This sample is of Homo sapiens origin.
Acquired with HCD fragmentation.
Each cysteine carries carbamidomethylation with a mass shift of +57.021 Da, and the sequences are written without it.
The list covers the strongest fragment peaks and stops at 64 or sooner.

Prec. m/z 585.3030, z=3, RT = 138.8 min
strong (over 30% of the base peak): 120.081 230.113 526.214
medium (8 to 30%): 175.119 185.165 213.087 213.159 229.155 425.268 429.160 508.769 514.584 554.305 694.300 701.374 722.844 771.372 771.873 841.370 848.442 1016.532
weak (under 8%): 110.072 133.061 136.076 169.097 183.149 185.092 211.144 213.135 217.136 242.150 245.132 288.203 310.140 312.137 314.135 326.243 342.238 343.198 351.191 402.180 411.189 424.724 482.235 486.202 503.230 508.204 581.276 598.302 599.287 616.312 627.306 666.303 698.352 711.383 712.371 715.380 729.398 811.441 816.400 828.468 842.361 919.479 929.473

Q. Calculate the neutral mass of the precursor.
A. Evaluating 3 × (m/z − 1.00728) gives 1752.887 Da.

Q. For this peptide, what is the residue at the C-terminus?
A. R = arginine.

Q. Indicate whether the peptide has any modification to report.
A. Nope.

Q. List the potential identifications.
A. VLPPDTDPAFFEHLR
P(correct): 0.99

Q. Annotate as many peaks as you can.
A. imm. H at 110.07, imm. F at 120.08, int PA at 169.10, y1 at 175.12, int LP-28 at 183.15, int PD-28 at 185.09, a2 at 185.17, int LP at 211.14, int PD at 213.09, y3^2 at 213.14, b2 at 213.16, y2 at 288.20, int PPD at 310.14, int PDT at 314.14, y5^2 at 351.19, int PPDT at 411.19, y6^2 at 424.72, int PDTD at 429.16, y12^3 at 482.24, y8^2 at 508.77, y13^3 at 514.58, int PPDTD at 526.21, y4 at 554.31, y5 at 701.37, y12^2 at 722.84, y13^2 at 771.37, y13^2 M+1 at 771.87, y6 at 848.44, y7 at 919.48, y8 at 1016.53